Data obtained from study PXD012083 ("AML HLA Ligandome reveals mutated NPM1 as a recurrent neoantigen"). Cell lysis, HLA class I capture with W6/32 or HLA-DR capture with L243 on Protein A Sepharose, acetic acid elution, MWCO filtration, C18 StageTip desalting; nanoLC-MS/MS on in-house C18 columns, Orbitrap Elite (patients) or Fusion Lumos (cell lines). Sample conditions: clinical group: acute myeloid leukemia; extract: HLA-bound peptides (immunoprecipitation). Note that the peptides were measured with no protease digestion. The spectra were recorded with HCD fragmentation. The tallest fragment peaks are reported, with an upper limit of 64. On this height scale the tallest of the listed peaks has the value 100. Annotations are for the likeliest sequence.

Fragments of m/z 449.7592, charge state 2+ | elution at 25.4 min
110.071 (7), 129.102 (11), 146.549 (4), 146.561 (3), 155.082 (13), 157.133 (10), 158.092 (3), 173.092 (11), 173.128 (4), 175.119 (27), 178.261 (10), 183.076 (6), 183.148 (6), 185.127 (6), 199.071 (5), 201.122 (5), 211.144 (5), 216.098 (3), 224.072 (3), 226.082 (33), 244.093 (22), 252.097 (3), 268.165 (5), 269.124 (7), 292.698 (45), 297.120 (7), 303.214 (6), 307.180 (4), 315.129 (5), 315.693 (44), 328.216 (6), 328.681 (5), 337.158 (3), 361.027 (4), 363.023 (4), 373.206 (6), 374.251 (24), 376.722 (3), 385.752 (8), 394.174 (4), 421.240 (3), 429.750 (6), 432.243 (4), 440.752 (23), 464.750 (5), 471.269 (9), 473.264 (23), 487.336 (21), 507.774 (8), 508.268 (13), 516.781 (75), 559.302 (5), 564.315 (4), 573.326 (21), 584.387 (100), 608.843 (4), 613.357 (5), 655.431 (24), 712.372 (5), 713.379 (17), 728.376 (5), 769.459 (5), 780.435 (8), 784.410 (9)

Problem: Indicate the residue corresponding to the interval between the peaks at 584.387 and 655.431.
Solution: Peak-to-peak difference 71.044; matches alanine (A), residue mass 71.037.

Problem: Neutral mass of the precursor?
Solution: The expression (m/z − 1.00728) × 2 evaluates to 897.504 Da.

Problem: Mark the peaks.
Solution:
175.119: y1
303.214: y2
374.251: y3
487.336: y4
584.387: y5
292.698: y5++
655.431: y6
328.216: y6++
244.093: b2
315.129: b3
158.092: y1-NH3
376.722: y7-NH3++
226.082: b2-H2O
297.120: b3-H2O
394.174: b4-H2O
216.098: a2
440.752: precursor-H2O++
157.133: int(LA-CO)
183.148: int(PL-CO)
185.127: int(LA)
211.144: int(PL)

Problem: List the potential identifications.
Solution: ENAPLAKR [firm]

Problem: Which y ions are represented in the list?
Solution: y1, y2, y3, y4, y5 and y6.

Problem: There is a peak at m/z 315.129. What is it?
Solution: m/z 315.129 is b3: the first 3 residues (ENA), charge 1+.